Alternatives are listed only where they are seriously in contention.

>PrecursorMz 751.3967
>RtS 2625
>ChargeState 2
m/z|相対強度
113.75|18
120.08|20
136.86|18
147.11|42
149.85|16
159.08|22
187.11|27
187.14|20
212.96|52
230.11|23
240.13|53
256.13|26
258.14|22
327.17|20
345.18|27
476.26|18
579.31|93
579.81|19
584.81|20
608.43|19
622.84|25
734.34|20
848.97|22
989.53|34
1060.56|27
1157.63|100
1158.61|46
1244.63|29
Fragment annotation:
147.11,y1+ +K
989.53,y9+
1060.56,y10+ +A
1157.63,y11+ +P
579.31,y11++
1244.63,y12+ +S
622.84,y12++
159.08,b2+ +AS
258.14,b3+ +V
345.18,b4+ +S
240.13,b3-H2O+
327.17,b4-H2O+
187.11,int SV
256.13,int SPA
Matches:
1. ASVSPASSQLQLGEK (90%)
Modified residues: none; Calculated mass: 1500.7784 Da; Error: +0.3 ppm; Intensity explained: 62%; Source protein: Protein 4.1 (EPB41, A0A3Q1LTG0); Residues: 788-802; Measured neutral mass: 1500.779 Da

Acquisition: The analysed material came from Bos taurus. Conditions of this sample: strain: German Holstein; material: kidney cortex and medulla; medium: total mixed ration, 15% crude protein. The proteins underwent trypsin digestion. What were the spectra measured on? Q Exactive HF.